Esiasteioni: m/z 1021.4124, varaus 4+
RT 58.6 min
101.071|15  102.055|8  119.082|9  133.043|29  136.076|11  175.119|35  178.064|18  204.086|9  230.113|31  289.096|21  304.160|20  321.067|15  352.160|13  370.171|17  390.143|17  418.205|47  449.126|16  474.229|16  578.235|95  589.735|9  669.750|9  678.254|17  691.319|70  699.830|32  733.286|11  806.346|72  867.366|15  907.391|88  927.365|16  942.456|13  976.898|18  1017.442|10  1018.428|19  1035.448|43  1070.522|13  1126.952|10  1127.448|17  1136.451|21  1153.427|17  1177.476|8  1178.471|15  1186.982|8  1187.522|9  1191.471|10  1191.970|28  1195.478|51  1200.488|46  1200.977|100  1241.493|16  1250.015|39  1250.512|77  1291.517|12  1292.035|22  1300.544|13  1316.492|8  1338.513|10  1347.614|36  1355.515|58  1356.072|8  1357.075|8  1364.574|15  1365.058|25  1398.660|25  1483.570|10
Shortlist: {"KEC[+57.0215]ANSC[+57.0215]TSDYSQQGHVSSGSEVTQC[+57.0215]C[+57.0215]QTDLC[+57.0215]NER": "confident, 99%"}
Chemical formula: C156H248N52O67S5 | Precursor mass error: +0.1 ppm | Matched intensity: 76% | Bond coverage: 17 of 34 | Source protein: Lymphocyte antigen 6D (Ly6d, P35459) | Location: 61-95 | Taxon: Mus musculus | Residues whose order the peaks leave open: K1-D10, S12-H16, S18-E22
Explained peaks:
* 101.071 = imm. Q
* 102.055 = imm. E
* 133.043 = imm. C(cam)
* 136.076 = imm. Y
* 175.119 = y1
* 230.113 = internal-TQ
* 289.096 = internal-QC[+57.0215]
* 304.160 = y2
* 321.067 = internal-C[+57.0215]C[+57.0215]
* 390.143 = internal-TQC[+57.0215]
* 418.205 = y3
* 449.126 = internal-QC[+57.0215]C[+57.0215]
* 578.235 = y4
* 589.735 = y9-17(2+)
* 669.750 = y10-17(2+)
* 678.254 = y10(2+)
* 691.319 = y5
* 733.286 = y11-18(2+)
* 806.346 = y6
* 867.366 = b24(3+)
* 907.391 = y7
* 927.365 = b16(2+)
* 976.898 = b17(2+)
* 1017.442 = y8-18
* 1018.428 = y8-17
* 1035.448 = y8
* 1126.952 = b21-18(2+)
* 1127.448 = b21-17(2+)
* 1153.427 = b10
* 1177.476 = y9-18
* 1178.471 = y9-17
* 1191.471 = b22-18(2+)
* 1191.970 = b22-17(2+)
* 1195.478 = y9
* 1200.488 = b22(2+)
* 1241.493 = b23-17(2+)
* 1250.015 = b23(2+)
* 1250.512 = b23(2+)+i
* 1291.517 = b24-18(2+)
* 1292.035 = b24-17(2+)
* 1300.544 = b24(2+)
* 1316.492 = b11
* 1355.515 = y10
* 1356.072 = b25-17(2+)
* 1364.574 = b25(2+)
* 1483.570 = y11

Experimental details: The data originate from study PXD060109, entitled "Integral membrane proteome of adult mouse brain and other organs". Species sampled: Mus musculus. Conditions of this sample: genotype: wild type; material: bladder; extract: integral membrane fraction (carbonate-extracted); time: adult. The digesting enzyme was trypsin.